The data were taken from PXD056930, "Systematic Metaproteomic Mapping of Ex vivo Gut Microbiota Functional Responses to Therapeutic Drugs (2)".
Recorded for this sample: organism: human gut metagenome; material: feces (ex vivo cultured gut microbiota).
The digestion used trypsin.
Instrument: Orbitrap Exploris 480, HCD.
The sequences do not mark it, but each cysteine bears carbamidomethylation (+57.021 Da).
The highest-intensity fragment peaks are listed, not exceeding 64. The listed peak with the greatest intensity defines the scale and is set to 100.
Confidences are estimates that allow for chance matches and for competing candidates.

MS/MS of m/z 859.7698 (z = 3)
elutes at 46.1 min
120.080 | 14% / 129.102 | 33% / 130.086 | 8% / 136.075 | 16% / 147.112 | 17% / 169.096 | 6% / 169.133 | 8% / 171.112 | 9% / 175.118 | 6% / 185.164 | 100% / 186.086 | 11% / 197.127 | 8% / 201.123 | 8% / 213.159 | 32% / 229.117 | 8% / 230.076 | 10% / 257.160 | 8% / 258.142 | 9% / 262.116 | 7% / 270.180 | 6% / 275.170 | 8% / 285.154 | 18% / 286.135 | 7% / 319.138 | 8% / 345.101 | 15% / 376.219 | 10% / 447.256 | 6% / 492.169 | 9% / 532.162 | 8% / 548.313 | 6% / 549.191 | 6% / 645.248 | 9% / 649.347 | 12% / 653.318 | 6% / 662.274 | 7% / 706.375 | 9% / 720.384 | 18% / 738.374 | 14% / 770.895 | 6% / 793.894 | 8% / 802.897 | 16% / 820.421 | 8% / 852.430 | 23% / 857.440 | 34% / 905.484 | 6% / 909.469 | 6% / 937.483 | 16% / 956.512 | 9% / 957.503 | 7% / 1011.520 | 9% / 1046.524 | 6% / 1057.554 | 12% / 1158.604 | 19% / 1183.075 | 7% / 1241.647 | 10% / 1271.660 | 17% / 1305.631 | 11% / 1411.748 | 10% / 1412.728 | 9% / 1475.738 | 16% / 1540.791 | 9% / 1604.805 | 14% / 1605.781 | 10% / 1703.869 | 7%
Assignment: VIN(+0.98)DNFGIVEGLM(+15.99)TTVHATTATQK
ID confidence: tentative
Alternatives: VINDN(+0.98)FGIVEGLM(+15.99)TTVHATTATQK, speculative; VINDNFGIVEGLM(+15.99)TTVHATTATQK as its M+1 isotope, speculative
Fragment matches (top candidate):
120.080 immonium F
129.102 y1-H2O
130.086 y1-NH3
147.112 y1
171.112 internal GI
185.164 a2
201.123 internal TV
213.159 b2
229.117 internal IN(+0.98)
230.076 internal DN
257.160 y2-H2O
258.142 y2-NH3
262.116 internal NF
270.180 internal GIV
275.170 y2
319.138 internal NFG
345.101 internal N(+0.98)DN
376.219 y3
447.256 y4
492.169 internal N(+0.98)DNF
649.347 y6
653.318 y12²⁺
706.375 y14-CH4SO²⁺
720.384 y7
738.374 y14²⁺
770.895 y15-CH4SO²⁺
793.894 y15-H2O²⁺
802.897 y15²⁺
852.430 y16²⁺
857.440 y8
905.484 y18-CH4SO²⁺
937.483 y18²⁺
956.512 y9
1057.554 y10
1158.604 y11
1183.075 y22²⁺
1241.647 y12-CH4SO
1305.631 y12
1411.748 y14-CH4SO
1475.738 y14
1540.791 y15-CH4SO
1604.805 y15
1703.869 y16